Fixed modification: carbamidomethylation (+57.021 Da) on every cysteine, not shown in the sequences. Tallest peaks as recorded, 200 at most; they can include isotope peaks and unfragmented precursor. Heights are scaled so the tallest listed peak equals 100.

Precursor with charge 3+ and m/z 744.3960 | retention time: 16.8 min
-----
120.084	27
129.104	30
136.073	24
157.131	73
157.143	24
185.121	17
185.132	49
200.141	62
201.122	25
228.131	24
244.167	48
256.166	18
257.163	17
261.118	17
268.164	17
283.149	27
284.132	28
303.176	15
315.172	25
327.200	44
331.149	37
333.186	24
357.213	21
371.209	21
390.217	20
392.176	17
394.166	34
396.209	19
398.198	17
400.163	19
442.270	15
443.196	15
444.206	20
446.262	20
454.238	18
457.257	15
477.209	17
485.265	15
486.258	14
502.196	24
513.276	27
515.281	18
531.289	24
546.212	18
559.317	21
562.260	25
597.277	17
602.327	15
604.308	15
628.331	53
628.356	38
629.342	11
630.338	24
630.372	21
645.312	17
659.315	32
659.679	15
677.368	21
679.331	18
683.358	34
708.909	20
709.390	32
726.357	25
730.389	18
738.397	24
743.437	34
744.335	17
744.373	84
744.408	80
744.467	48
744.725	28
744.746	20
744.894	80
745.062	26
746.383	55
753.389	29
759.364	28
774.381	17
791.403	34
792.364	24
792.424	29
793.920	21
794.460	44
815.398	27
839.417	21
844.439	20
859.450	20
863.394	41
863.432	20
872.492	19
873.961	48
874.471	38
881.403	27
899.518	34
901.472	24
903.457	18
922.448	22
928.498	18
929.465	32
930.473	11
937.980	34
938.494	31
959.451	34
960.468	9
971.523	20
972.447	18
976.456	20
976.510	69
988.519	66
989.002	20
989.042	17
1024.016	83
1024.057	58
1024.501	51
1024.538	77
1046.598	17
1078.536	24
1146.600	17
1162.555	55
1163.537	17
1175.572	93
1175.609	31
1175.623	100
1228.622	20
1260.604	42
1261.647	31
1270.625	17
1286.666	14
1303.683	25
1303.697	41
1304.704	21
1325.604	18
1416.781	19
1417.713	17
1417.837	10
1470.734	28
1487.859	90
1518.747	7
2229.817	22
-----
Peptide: AIATQCGILKPGEDFLALEGK
Confidence: 0.99
Modified residues: only the fixed ones
Formula: C99H163N25O31S
Monoisotopic mass: 2230.1668 Da
Precursor error: -0.3 ppm
Matched intensity: 18%
Backbone bonds with an ion: 11 of 20
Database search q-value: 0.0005
Precursor neutral mass: 2230.166 Da
Stretches of unproven order: A1-I2, G7-I8, G12-F15, L16-A17, L18-K21
Peak identities:
mz,ion
1024.016,y19 2+
157.131,a2
988.519,y18 2+
185.132,b2
873.961,y16 2+
937.980,y17 2+
929.465,y17-NH3 2+
1175.609,y11
129.104,y1-H2O
815.398,b8
120.084,immonium F
315.172,y3-H2O
1303.683,y12
1078.536,y10
738.397,precursor-H2O 3+
357.213,b4
630.372,y6
446.262,y4
1416.781,y13
256.166,b3
928.498,b9
645.312,b6
485.265,b5
1286.666,y12-NH3

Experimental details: Origin (species): Strongyloides stercoralis. Sample details: material: infective third-stage larvae (iL3); time: 3 days agar plate culture; extract: RapiGest SF in TEAB lysate, tryptic digest. The proteins had been digested by trypsin. The mass spectrometer used for acquisition was TripleTOF 5600.